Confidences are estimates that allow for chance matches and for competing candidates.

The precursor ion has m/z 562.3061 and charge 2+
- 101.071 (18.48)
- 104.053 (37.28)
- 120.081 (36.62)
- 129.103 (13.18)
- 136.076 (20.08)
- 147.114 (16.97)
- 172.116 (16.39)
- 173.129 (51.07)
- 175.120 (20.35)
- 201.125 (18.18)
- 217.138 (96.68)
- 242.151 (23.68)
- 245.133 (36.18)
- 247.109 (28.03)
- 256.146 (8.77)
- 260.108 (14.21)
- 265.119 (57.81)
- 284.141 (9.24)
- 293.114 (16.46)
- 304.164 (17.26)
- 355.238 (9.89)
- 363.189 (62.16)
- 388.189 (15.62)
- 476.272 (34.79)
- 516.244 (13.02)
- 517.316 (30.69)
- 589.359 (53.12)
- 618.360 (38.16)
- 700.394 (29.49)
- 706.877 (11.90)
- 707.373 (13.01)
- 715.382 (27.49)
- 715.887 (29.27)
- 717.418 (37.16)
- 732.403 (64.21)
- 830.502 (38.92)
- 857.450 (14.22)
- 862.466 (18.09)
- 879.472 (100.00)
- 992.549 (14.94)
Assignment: MLFNTGAITR
Confidence: highly likely
Lower-ranked matches: none in contention
Modifications: none
Elemental formula: C49H82N14O14S
Precursor error: +10.7 ppm
Explained intensity: 43%
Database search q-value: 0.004
Protein: Elongation factor G (SAMN02745219_00901, A0A1M6DGA6)
Order not shown by the fragments: G6-T9
What each peak is:
104.053  M immonium
120.081  F immonium
175.120  y1
217.138  a2
242.151  GAI internal
245.133  b2
517.316  y5
618.360  y6
715.382  y7-NH3
732.403  y7
879.472  y8
992.549  y9

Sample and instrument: Sample origin: Desulfofundulus sp. TPOSR. Conditions of this sample: strain: TPOSR (DSM 110707); genome: GCF_011393055.1; material: cells; treatment: lactate (20 mM) as electron donor; time: mid-exponential phase. The enzyme used for digestion was trypsin. Spectra were recorded on Orbitrap Exploris 480 using HCD fragmentation.